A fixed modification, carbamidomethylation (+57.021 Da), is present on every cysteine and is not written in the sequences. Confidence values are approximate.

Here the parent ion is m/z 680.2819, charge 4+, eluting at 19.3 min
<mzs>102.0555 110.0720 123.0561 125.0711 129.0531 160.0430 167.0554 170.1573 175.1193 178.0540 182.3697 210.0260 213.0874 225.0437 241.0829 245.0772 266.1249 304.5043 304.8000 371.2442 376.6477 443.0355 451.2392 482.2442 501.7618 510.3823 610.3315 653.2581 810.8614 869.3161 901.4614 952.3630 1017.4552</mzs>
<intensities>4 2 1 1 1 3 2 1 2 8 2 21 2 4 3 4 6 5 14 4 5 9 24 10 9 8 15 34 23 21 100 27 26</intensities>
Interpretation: HQEEESETEEDEEDTPGHKSGYR
Estimated probability: 90%
Mods: none
Molecular formula: C109H160N32O50
Calculated mass: 2717.0961 Da
Backbone bonds with an ion: 8 of 22
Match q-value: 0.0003
Taxon: Homo sapiens
Fragment matches:
* 102.06 = imm(E)
* 110.07 = imm(H)
* 175.12 = y1
* 245.08 = int ED
* 266.12 = b2
* 451.24 = y8^2+
* 482.24 = y4
* 501.76 = y9^2+
* 610.33 = y5
* 653.26 = b5
* 869.32 = b7
* 901.46 = y8
* 952.36 = b8-H2O

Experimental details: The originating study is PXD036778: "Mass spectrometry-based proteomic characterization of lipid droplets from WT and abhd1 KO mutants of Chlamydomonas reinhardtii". Organism(s): Chlamydomonas reinhardtii. Protease used: trypsin. Instrument: Q Exactive HF.